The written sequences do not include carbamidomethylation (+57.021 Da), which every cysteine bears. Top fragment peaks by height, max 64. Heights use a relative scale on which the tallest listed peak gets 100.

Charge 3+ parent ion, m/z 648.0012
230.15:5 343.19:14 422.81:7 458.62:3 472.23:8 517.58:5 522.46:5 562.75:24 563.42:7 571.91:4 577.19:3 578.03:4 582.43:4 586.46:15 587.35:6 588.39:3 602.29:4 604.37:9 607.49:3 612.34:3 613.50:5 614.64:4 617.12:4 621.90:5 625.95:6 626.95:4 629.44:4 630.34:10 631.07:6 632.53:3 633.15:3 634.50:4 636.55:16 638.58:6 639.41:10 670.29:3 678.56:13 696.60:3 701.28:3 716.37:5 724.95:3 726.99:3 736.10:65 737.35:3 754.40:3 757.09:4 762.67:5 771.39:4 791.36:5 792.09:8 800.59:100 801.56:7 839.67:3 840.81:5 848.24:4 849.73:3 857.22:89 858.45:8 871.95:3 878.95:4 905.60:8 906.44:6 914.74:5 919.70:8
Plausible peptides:
  NDLEDALQQAKEDLARL (prob. 99%)
Theoretical neutral mass: 1940.9803 Da | Mass error: +0.7 ppm | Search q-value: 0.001 | Source protein: Keratin, type II cytoskeletal 1 (KRT1, P04264) | Position in protein: 445-461 | Protein's organism: Homo sapiens | Observed mass: 1940.982 Da | Residues the ladder does not order: N1-D2, D5-L7, Q9-K11, E12-L17
Fragment matches: 716.37 -> y6; 522.46 -> y9 2+; 586.46 -> y10 2+; 800.59 -> y14 2+; 857.22 -> y15 2+; 230.15 -> b2; 343.19 -> b3; 472.23 -> b4; 771.39 -> b7; 905.60 -> y16-H2O 2+; 754.40 -> b7-NH3; 630.34 -> a6; 678.56 -> y12 2+ or b12 2+; 736.10 -> y13 2+ or b13 2+

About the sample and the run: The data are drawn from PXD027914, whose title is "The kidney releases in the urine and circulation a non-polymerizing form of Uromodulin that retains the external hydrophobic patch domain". The biological source of the sample is Homo sapiens. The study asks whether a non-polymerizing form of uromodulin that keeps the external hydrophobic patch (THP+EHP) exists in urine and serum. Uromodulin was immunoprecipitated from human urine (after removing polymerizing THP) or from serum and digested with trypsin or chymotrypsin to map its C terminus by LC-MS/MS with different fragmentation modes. Immunoprecipitation with anti-THP+EHP antibody; urea denaturation, TCEP reduction, chloroacetamide alkylation, PNGase F deglycosylation, trypsin/LysC or chymotrypsin digestion, C18 cleanup; Orbitrap Fusion Lumos (CID or EThcD) or Exploris 480 with FAIMS. Conditions of this sample: method: Orbitrap Fusion Lumos, chymotrypsin digest, CID. The peptides result from digestion with chymotrypsin. Dissociation method: CID. Expect fragment mass errors of up to 0.5 m/z.